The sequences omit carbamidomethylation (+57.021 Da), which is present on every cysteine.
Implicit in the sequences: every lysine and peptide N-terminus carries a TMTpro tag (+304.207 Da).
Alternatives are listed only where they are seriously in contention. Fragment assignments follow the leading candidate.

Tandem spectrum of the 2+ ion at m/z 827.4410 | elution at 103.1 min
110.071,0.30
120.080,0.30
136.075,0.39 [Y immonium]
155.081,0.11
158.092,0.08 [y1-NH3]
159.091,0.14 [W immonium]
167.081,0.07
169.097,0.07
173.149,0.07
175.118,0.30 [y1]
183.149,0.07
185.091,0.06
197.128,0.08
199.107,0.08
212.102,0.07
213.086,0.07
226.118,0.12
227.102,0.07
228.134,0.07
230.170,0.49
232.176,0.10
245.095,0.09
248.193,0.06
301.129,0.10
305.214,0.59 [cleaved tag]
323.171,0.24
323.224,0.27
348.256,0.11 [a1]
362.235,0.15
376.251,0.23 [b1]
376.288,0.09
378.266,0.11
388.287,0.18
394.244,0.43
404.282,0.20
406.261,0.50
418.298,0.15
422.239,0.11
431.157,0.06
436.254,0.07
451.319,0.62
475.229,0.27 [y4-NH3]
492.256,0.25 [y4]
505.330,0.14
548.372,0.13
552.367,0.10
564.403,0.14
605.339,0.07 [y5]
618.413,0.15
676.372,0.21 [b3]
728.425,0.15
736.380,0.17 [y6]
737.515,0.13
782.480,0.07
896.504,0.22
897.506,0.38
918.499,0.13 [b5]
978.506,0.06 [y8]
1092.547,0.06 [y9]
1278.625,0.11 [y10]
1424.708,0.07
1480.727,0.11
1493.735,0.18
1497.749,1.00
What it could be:
1. AWNIEMLPGYR (99%)
Modifications: only the fixed ones
Elemental formula: C70[13C]7H117N17[15N]2O19S
Monoisotopic mass: 1652.8669 Da
Precursor mass error: +0.3 ppm
Matched intensity: 27%
Observed mass: 1652.867 Da
Order taken from the database: I4-E5, P8-Y10

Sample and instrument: The analysed material came from Mus musculus. Sample details: material: chondrocytes; extract: total protein (unenriched); fraction: 02. The protease used was trypsin. Instrument for these spectra: Orbitrap Fusion Lumos.